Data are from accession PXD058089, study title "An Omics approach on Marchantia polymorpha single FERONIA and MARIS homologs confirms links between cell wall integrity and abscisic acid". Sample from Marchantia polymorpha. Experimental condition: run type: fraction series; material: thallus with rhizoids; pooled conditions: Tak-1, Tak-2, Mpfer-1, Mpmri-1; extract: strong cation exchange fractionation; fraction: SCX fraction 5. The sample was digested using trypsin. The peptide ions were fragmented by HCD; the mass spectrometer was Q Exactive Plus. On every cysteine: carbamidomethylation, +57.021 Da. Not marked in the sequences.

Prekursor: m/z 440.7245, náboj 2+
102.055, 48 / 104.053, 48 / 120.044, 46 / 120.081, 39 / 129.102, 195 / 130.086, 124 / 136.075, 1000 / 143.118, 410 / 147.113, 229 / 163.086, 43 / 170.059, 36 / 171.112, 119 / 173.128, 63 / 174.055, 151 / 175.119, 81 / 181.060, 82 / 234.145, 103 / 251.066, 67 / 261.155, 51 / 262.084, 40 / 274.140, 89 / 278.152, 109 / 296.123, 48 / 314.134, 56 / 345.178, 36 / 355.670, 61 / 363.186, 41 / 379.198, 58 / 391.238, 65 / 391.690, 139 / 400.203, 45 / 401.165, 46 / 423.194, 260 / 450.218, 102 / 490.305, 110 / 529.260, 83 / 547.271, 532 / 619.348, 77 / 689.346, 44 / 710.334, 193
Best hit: GLYPSESK (prob. 99%)
PTMs: none | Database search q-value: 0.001 | Source protein: LysM domain-containing protein (AXG93_4448s1050, A0A176VD03) | Species: Marchantia polymorpha | Precursor neutral mass: 879.434 Da
Fragment ions:
* 147.113 = y1
* 234.145 = y2
* 363.186 = y3
* 450.218 = y4
* 547.271 = y5
* 274.140 = y5++
* 710.334 = y6
* 355.670 = y6++
* 171.112 = b2
* 129.102 = y1-H2O
* 130.086 = y1-NH3
* 345.178 = y3-H2O
* 529.260 = y5-H2O
* 143.118 = a2
* 296.123 = internal PSE-H2O
* 314.134 = internal PSE
* 401.165 = internal PSES
* 102.055 = Imm-E
* 136.075 = Imm-Y